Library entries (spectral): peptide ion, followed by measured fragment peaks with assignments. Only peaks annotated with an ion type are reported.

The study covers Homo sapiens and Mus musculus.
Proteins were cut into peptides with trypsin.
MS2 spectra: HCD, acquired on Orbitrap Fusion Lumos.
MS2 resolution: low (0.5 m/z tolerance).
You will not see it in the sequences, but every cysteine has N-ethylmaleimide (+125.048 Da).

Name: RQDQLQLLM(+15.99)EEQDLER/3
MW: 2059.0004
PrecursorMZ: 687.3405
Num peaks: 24
175.19 45 y(1)
304.11 20 y(2)
321.15 43 b(5) 2+
385.31 37 b(6) 2+
417.32 56 y(3)
528.17 44 b(4)
533.67 40 y(8) 2+
590.08 30 y(9) 2+
641.37 34 b(5)
660.35 63 y(5)
661.19 23 y(5) M+1
769.40 100 b(6)
770.43 32 b(6) M+1
789.36 49 y(6)
790.37 29 y(6) M+1
882.50 72 b(7)
883.40 24 b(7) M+1
918.42 85 y(7)
919.48 39 y(7) M+1
995.69 46 b(8)
1047.48 20 y(8)-H2O
1065.51 82 y(8)
1066.44 42 y(8) M+1
1178.56 26 y(9)
Estimated confidence: confident

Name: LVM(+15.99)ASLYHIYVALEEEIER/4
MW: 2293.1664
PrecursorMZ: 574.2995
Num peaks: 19
175.18 33 y(1)
185.11 16 a(2)
213.24 32 b(2)
304.09 60 y(2)
417.32 62 y(3)
466.07 30 b(8) 2+
529.25 19 y(4)-NH3
544.39 25 y(9) 2+
546.29 88 y(4)
547.26 28 y(4) M+1
570.14 16 precursor-H2O 4+
604.41 31 b(10) 2+
653.82 26 b(11) 2+
657.24 16 y(5)-H2O
675.34 100 y(5)
676.14 24 y(5) M+1
786.45 21 y(6)-H2O
804.37 24 y(6)
931.39 20 b(8)
Estimated confidence: confident

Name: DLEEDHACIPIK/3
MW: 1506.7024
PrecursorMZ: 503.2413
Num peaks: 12
129.17 20 y(1)-H2O
147.14 30 y(1)
201.16 100 a(2)
229.16 12 b(2)
243.19 8 y(2)-NH3
260.26 6 y(2)
357.29 23 y(3)
511.36 11 y(8) 2+
631.52 33 y(10)-H2O 2+
640.43 28 y(10) 2+
769.42 12 y(6)
792.27 8 b(7)-H2O
Estimated confidence: confident

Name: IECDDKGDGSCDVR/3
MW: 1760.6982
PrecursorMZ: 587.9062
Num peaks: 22
175.14 12 y(1)
215.19 43 a(2)
226.12 7 b(2)-NH3
243.12 22 b(2)
274.20 79 y(2)
531.49 14 y(9) 2+
617.35 10 y(4)
646.50 10 y(11) 2+
704.38 5 y(5)
736.12 100 b(12)-H2O 2+ or b(12)-NH3 2+
751.49 10 y(12)-H2O 2+
760.46 72 y(12) 2+
761.39 35 y(6)
762.40 11 y(6) M+1
816.07 34 y(13)-H2O 2+
825.02 55 y(13) 2+
876.45 11 y(7)
877.39 6 y(7) M+1
933.44 54 y(8)
934.43 22 y(8) M+1
1061.52 6 y(9)
1176.54 6 y(10)
Estimated confidence: confident

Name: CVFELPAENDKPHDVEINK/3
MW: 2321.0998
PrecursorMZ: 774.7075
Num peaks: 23
147.11 4 y(1)
261.13 10 y(2)
300.14 51 a(2)
328.12 42 b(2)
374.19 5 y(3)
475.23 9 b(3)
503.26 8 y(4)
536.14 9 y(14) 3+ or b(13) 3+
602.38 9 y(5)
604.23 15 b(4)
605.25 5 b(4) M+1
710.50 6 y(12)-H2O 2+
803.64 100 y(14) 2+ or b(13) 2+
860.13 18 y(15) 2+
924.78 18 y(16) 2+
934.37 7 y(8)-NH3
951.51 18 y(8)
952.52 12 y(8) M+1
989.47 10 y(17)-NH3 2+ or y(17)-H2O 2+
998.27 42 y(17) 2+
1079.56 11 y(9)
1080.73 5 y(9) M+1
1308.62 5 y(11)
Estimated confidence: confident